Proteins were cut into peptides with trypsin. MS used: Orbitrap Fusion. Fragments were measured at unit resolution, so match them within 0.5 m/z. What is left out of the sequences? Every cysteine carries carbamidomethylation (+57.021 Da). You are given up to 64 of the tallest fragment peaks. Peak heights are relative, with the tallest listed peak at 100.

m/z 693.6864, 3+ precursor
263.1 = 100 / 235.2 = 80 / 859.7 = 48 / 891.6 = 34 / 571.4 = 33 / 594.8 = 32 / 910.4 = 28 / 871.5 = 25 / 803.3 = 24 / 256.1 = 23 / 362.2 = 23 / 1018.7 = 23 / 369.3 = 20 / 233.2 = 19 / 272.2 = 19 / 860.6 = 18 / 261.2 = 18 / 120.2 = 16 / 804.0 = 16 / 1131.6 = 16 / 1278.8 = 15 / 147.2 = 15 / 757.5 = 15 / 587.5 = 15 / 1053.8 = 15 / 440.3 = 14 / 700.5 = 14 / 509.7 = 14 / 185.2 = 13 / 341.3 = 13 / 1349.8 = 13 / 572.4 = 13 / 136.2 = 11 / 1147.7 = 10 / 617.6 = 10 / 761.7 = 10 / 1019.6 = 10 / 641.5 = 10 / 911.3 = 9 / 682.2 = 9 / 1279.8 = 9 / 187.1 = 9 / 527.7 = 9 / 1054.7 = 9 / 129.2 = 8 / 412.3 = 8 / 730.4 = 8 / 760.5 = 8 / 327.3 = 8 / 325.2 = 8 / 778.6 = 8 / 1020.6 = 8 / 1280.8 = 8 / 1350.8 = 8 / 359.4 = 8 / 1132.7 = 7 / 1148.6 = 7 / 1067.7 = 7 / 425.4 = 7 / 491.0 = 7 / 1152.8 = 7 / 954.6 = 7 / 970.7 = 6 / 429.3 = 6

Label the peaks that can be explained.
263.1 → b2
235.2 → a2
859.7 → y16 2+
571.4 → y5
871.5 → y8
362.2 → b3
1018.7 → y9
120.2 → imm F
1131.6 → y10
1278.8 → y11
147.2 → y1
757.5 → y7
700.5 → y6
509.7 → y9 2+
341.3 → y3-H2O
1349.8 → y12
572.4 → y5 M+1
1019.6 → y9 M+1
1279.8 → y11 M+1
129.2 → y1-H2O
730.4 → b7
1350.8 → y12 M+1
359.4 → y3
1132.7 → y10 M+1

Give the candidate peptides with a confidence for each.
DFVPSALAFLM(+15.99)NGEPDIVK (confidence 99%)

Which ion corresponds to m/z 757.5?
At m/z 757.5 the ion is y7, which denotes the last 7 residues (GEPDIVK), charge 1+.